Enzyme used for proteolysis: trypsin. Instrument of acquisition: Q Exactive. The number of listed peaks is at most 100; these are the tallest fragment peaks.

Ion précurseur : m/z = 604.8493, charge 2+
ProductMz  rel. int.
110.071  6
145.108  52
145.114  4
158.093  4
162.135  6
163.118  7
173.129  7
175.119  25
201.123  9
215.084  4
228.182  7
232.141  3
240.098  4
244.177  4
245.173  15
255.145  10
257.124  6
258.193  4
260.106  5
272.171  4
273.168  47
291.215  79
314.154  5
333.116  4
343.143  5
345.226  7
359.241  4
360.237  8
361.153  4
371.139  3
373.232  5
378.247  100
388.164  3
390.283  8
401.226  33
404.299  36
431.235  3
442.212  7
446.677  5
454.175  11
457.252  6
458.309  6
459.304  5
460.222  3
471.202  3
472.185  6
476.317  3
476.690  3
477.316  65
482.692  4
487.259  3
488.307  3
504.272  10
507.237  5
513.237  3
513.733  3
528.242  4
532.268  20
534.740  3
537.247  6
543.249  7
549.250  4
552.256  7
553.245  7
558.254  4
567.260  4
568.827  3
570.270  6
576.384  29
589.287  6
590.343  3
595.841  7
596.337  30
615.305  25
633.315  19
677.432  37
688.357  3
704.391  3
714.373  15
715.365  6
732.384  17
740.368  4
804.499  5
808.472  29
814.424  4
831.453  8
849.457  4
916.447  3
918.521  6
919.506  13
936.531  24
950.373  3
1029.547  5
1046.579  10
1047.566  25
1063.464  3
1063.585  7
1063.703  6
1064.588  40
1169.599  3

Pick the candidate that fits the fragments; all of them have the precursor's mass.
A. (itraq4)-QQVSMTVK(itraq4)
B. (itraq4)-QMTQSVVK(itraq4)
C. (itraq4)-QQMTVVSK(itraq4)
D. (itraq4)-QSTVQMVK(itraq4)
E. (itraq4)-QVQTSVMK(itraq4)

C, namely (itraq4)-QQMTVVSK(itraq4).

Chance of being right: 99%
Matched peaks: 145.108 is whole tag, 173.129 is int(TV-CO), 201.123 is int(TV), 245.173 is a1, 260.106 is int(QM), 273.168 is b1, 291.215 is y1, 343.143 is int(QMT-H2O), 360.237 is y2-H2O, 361.153 is int(QMT), 373.232 is a2, 378.247 is y2, 401.226 is b2, 431.235 is int(MTVV), 459.304 is y3-H2O, 460.222 is int(QMTV), 477.316 is y3, 504.272 is a3, 532.268 is b3, 576.384 is y4, 595.841 is p-H2O^2, 596.337 is p-NH3^2, 615.305 is b4-H2O, 633.315 is b4, 677.432 is y5, 704.391 is a5, 714.373 is b5-H2O, 732.384 is b5, 808.472 is y6, 814.424 is b6-NH3, 831.453 is b6, 918.521 is y7-H2O, 919.506 is y7-NH3, 936.531 is y7